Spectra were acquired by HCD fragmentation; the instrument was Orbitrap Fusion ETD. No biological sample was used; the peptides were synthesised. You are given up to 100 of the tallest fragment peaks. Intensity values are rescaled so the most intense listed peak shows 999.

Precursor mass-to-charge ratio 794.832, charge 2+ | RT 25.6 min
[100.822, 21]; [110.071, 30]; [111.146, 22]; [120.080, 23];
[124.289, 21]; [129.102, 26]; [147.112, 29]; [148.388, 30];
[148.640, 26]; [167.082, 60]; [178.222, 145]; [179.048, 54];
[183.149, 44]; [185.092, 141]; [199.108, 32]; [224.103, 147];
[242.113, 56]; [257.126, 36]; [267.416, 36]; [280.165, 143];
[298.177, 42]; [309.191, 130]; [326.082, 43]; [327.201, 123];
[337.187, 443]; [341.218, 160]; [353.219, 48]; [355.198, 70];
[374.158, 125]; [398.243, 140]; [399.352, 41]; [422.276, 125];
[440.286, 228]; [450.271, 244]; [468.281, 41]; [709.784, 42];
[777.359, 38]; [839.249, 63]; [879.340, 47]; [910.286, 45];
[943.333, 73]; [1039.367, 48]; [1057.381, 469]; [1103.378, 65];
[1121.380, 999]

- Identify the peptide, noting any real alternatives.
  1. LGPSIPNAHSC[Carbamidomethyl]EM[Oxidation]C[Carbamidomethyl]	almost certain

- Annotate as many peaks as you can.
  179.048 = y(1)+; 326.082 = y(2)+; 839.249 = y(6)+; 910.286 = y(7)+; 1121.380 = y(9)+; 709.784 = y(12)++; 355.198 = b(4)+; 468.281 = b(5)+; 1057.381 = y(9)-CH4SO+; 1103.378 = y(9)-H2O+; 337.187 = b(4)-H2O+; 450.271 = b(5)-H2O+; 327.201 = a(4)+; 440.286 = a(5)+; 167.082 = int. PS-H2O; 185.092 = int. PS; 224.103 = int. GPS-H2O; 242.113 = int. GPS; 280.165 = int. PSI-H2O; 298.177 = int. PSI; 110.071 = H immonium

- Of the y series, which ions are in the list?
  y1, y2, y6, y7, y9 and y12.